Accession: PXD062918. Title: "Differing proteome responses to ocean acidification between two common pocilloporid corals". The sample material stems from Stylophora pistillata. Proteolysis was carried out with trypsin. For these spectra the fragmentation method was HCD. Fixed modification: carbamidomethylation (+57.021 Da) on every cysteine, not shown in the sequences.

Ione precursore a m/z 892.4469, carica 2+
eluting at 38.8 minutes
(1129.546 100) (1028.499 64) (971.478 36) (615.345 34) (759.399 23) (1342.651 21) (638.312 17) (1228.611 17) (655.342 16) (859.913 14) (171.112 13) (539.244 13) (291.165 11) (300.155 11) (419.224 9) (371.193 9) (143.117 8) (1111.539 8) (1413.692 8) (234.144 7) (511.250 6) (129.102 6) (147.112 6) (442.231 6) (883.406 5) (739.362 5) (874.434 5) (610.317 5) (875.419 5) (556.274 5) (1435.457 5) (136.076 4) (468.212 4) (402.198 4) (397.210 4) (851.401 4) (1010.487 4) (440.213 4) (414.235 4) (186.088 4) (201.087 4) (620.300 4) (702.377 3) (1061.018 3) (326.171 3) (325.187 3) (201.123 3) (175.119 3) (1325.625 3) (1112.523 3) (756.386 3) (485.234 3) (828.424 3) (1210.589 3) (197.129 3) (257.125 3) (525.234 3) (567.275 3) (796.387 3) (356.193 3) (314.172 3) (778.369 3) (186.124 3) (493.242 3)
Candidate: GLEAANVTGPDGSPVQGSK [99%]
Mods: none | Formula: C74H122N22O29 | Matched intensity: 83% | Bonds covered: 15 of 18 | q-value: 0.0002 | Protein match: Y-box factor-like (AWC38_SpisGene9075, A0A2B4SCG8) | Residues: 84-102 | Neutral mass: 1782.879 Da | Residues the ladder does not order: G1-L2, P10-D11, P14-V15
Fragment ions: 147.112 [y1], 234.144 [y2], 291.165 [y3], 419.224 [y4], 615.345 [y6], 702.377 [y7], 759.399 [y8], 971.478 [y10], 1028.499 [y11], 1129.546 [y12], 1228.611 [y13], 1342.651 [y14], 1413.692 [y15], 171.112 [b2], 300.155 [b3], 371.193 [b4], 442.231 [b5], 556.274 [b6], 655.342 [b7], 756.386 [b8], 129.102 [y1-H2O], 402.198 [y4-NH3], 1010.487 [y11-H2O], 1111.539 [y12-H2O], 1112.523 [y12-NH3], 1325.625 [y14-NH3], 539.244 [b6-NH3], 638.312 [b7-NH3], 739.362 [b8-NH3], 796.387 [b9-NH3], 143.117 [a2], 414.235 [a5], 186.088 [internal AN], 197.129 [internal PV], 201.087 [internal EA], 201.123 [internal VT], 257.125 [internal AAN], 314.172 [internal LEA], 325.187 [internal PVQ], 356.193 [internal AANV]